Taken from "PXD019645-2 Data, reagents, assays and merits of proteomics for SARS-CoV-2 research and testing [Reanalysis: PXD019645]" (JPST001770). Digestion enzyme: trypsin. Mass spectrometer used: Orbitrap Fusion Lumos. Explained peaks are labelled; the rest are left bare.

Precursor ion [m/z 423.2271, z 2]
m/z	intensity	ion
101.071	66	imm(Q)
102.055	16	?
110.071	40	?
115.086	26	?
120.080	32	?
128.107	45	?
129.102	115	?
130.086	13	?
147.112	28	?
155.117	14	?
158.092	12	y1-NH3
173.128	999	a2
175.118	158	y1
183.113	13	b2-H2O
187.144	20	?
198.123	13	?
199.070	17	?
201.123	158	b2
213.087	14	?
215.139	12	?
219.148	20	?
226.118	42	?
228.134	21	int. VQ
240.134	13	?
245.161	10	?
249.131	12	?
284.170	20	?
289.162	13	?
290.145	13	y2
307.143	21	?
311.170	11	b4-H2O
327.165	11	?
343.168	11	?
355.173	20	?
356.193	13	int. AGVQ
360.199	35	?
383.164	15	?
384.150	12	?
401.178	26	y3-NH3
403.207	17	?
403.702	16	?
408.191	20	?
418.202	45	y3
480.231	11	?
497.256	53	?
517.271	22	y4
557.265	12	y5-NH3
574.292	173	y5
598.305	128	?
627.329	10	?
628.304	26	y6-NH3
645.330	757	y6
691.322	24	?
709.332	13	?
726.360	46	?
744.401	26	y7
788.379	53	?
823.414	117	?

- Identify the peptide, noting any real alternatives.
  1. TVAGVQDR | confident, 99%

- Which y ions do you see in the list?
  y1, y2, y3, y4, y5, y6 and y7.